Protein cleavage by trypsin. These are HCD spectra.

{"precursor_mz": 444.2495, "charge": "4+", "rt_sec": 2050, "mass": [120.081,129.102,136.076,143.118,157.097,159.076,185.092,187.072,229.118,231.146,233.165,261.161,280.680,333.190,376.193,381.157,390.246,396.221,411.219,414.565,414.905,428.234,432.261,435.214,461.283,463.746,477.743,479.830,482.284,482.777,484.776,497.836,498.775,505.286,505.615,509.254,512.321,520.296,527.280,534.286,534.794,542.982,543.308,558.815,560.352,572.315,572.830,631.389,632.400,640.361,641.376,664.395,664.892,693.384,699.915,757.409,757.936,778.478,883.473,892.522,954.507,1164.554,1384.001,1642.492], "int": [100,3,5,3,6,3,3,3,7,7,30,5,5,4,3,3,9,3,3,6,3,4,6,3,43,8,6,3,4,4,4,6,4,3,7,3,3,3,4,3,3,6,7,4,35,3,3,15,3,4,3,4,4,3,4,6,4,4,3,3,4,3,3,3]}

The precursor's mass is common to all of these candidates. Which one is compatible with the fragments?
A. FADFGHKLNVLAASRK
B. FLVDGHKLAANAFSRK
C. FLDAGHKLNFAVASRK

The answer is C, FLDAGHKLNFAVASRK. Per candidate, the matched b and y ions number 4 for A, 6 for B and 14 for C.

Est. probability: 99%
Annotation:
mz,ion
120.081,imm. F
461.283,y4+
560.352,y5+
233.165,a2+
631.389,y6+
390.246,y3+
229.118,internal-LD
231.146,y4++
757.409,y14++
542.982,y15+++
261.161,b2+
280.680,y5++
664.892,y12++ iso1
498.775,b9++
699.915,y13++
664.395,y12++
187.072,internal-DA
129.102,y1-H2O+
159.076,internal-AS
376.193,b3+
505.286,y14+++